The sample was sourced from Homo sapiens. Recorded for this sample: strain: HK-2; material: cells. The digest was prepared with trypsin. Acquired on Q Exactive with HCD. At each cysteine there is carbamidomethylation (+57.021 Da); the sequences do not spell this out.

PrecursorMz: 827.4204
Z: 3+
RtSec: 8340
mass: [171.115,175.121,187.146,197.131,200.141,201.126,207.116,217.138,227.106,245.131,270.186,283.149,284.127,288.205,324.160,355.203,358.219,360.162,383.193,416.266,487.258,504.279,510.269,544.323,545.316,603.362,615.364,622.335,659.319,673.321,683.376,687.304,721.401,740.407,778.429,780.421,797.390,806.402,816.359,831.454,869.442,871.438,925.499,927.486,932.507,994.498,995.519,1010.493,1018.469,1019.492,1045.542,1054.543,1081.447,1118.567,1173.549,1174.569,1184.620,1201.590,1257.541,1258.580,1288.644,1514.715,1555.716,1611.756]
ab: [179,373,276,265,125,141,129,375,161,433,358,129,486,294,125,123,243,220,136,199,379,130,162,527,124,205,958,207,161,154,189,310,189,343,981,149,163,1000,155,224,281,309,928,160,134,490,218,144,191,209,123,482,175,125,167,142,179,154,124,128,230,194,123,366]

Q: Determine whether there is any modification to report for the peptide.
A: The answer is no.

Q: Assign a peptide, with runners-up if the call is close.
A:
1. GEPVPFIEPPESFEFYAQQLR | firm, 99%

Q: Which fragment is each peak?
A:
* 175.121 = y(1)
* 197.131 = int(PV)
* 217.138 = int(PF-28)
* 227.106 = int(EP)
* 245.131 = int(PF)
* 284.127 = b(3)
* 288.205 = y(2)
* 324.160 = int(EPP)
* 355.203 = a(4)
* 358.219 = int(PFI)
* 383.193 = b(4)
* 416.266 = y(3)
* 487.258 = int(PFIE)
* 544.323 = y(4)
* 615.364 = y(5)
* 687.304 = int(PPESFE)
* 740.407 = b(7)
* 778.429 = y(6)
* 797.390 = y(13)-18^2+
* 806.402 = y(13)^2+
* 869.442 = b(8)
* 925.499 = y(7)
* 1045.542 = b(10)-18
* 1054.543 = y(8)
* 1288.644 = y(10)